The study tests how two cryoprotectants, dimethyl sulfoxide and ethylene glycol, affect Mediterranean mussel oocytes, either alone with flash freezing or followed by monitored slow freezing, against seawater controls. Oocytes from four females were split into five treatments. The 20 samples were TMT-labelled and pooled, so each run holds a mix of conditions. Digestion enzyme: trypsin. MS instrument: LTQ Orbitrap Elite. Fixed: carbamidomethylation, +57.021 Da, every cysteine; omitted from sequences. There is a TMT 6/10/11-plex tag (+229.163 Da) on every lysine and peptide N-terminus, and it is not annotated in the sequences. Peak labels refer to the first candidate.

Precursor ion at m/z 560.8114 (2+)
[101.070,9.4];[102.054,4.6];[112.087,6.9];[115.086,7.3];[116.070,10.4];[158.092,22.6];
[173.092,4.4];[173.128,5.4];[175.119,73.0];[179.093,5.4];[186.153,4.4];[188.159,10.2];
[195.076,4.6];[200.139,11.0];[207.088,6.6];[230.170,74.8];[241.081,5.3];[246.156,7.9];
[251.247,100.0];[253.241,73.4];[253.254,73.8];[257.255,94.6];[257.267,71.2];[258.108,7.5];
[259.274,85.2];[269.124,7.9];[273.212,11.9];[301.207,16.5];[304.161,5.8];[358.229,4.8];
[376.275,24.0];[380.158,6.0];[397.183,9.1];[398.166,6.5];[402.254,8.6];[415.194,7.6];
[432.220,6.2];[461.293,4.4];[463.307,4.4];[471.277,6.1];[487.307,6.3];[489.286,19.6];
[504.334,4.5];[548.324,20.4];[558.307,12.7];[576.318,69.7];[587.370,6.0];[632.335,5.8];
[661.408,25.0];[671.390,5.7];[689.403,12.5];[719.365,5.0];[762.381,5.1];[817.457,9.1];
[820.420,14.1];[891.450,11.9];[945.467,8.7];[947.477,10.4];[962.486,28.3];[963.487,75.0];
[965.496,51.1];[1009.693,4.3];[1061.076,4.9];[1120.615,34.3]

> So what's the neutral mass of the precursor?
A neutral mass of 1119.608 Da follows from (m/z − 1.00728) × 2.

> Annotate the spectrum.
175.119: y1, 304.161: y2, 432.220: y3, 632.335: y5, 719.365: y6, 820.420: y7, 301.207: b1, 402.254: b2, 489.286: b3, 576.318: b4, 689.403: b5, 817.457: b6, 158.092: y1-NH3, 415.194: y3-NH3, 471.277: b3-H2O, 558.307: b4-H2O, 671.390: b5-H2O, 273.212: a1, 461.293: a3, 548.324: a4, 661.408: a5, 1120.615: precursor, 101.070: immonium Q, 102.054: immonium E, 112.087: immonium R-NH3, 230.170: tag ion

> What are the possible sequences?
ATSSIQER
Est. probability: 0.99

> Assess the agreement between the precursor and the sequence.
m/z (calc) = 560.8116; error = -0.4 ppm.